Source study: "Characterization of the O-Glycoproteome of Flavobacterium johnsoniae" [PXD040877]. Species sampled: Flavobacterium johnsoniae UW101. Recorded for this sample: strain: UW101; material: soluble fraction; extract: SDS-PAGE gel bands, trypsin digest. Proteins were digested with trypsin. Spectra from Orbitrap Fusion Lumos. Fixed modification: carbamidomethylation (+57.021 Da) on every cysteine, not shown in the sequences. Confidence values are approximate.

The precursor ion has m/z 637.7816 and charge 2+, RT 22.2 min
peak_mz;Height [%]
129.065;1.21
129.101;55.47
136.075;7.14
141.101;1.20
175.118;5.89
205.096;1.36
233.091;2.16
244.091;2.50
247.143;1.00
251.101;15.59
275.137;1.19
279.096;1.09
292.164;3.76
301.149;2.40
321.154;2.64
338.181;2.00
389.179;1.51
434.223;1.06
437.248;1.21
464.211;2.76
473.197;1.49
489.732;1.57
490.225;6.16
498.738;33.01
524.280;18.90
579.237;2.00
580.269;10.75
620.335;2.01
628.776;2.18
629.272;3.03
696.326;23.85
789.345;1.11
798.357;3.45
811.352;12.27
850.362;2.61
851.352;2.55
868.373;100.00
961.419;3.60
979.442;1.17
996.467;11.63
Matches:
1. N(deam)YKGDGDSVYR | confident, 99%
PTMs: deamidation on N1 | Chemical formula: C54H79N15O21 | Calculated mass: 1273.5575 Da | Error: -6.9 ppm | Share of listed intensity explained: 78% | Bonds covered: 9 of 10 | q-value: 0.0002 | Taxon: Flavobacterium johnsoniae
Peak assignments: Y immonium (136.075); y1 (175.118); a2 (251.101); b2 (279.096); internal-YK (292.164); internal-KGD (301.149); y2-17 (321.154); y2 (338.181); b3-18 (389.179); y3 (437.248); b4 (464.211); y9-18(2+) (489.732); y9-17(2+) (490.225); y9(2+) (498.738); y4 (524.280); b5 (579.237); y10(2+) (580.269); prec-18(2+) (628.776); prec-17(2+) (629.272); y6 (696.326); y7 (811.352); y8-18 (850.362); y8-17 (851.352); y8 (868.373); y9-17 (979.442); y9 (996.467)